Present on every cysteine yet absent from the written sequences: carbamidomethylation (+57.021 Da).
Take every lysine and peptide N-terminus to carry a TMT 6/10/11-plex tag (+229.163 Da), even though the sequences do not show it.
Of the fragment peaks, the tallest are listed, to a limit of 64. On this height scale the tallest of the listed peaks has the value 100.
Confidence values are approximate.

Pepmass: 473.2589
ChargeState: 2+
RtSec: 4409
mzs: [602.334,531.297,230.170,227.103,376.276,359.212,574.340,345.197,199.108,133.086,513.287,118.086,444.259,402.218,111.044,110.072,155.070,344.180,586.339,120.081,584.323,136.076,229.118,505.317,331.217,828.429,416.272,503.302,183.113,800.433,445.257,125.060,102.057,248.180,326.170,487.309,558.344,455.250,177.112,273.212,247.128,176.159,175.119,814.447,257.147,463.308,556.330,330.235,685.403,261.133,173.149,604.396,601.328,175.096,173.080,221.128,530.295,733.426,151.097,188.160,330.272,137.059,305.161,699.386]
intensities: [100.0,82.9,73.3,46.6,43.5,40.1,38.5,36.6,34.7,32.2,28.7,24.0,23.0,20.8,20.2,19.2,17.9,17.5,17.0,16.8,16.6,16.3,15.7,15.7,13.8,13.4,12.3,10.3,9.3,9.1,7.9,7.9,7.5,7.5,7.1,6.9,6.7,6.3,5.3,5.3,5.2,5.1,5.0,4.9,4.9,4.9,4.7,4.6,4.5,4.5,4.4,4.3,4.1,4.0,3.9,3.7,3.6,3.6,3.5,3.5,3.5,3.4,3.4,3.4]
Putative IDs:
1) DVSAPEV | 99%
Modified residues: only the fixed ones | Explained intensity: 48% | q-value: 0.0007 | Precursor neutral mass: 944.503 Da | Peptide ends: one end was not made by the enzyme | Stretches of unproven order: V2-S3
Peak labels:
ion	m/z
y1	118.086
y2	247.128
y3	344.180
b1	345.197
b3	531.297
b4	602.334
b5	699.386
b6	828.429
y2-H2O	229.118
y3-H2O	326.170
b3-H2O	513.287
b4-H2O	584.323
a2	416.272
a3	503.302
a4	574.340
a6	800.433
cleaved tag	230.170

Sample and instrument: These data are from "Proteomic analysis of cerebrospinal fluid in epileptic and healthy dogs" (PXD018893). Source organism: Canis lupus familiaris. The sample: material: cerebrospinal fluid. Protease for the digest: trypsin. Instrument for these spectra: Q Exactive Plus.